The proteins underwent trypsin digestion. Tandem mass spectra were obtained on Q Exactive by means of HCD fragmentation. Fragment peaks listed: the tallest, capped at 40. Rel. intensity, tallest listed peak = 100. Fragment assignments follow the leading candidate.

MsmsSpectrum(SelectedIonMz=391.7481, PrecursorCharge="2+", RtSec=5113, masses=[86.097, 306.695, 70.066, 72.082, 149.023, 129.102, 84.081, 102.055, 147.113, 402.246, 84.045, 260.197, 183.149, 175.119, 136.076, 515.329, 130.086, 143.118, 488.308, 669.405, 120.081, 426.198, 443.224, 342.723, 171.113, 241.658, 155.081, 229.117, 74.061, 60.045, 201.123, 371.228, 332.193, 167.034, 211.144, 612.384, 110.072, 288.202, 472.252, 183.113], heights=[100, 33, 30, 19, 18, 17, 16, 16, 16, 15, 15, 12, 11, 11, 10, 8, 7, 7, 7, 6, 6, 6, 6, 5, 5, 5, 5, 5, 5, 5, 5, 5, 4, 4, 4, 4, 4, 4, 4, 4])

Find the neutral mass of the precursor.
In daltons, 781.482, from (m/z − 1.00728) × 2.

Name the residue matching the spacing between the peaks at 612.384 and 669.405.
Observed 57.021, residue mass 57.021, matched to glycine (G).

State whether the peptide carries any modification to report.
No.

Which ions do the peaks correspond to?
175.119 is y1 +R, 402.246 is y3 +LN, 515.329 is y4 +I, 612.384 is y5 +P, 306.695 is y5^2, 669.405 is y6 +G, 171.113 is b2 +LG, 143.118 is a2, 155.081 is internal GP, 183.149 is internal PI-CO, 211.144 is internal PI, 70.066 is imm P, 86.097 is imm L/I

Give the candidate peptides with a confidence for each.
LGPILNR
Probability correct: 0.98
Close rivals: nothing close

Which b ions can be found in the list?
b2.

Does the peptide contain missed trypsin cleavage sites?
Count: 0.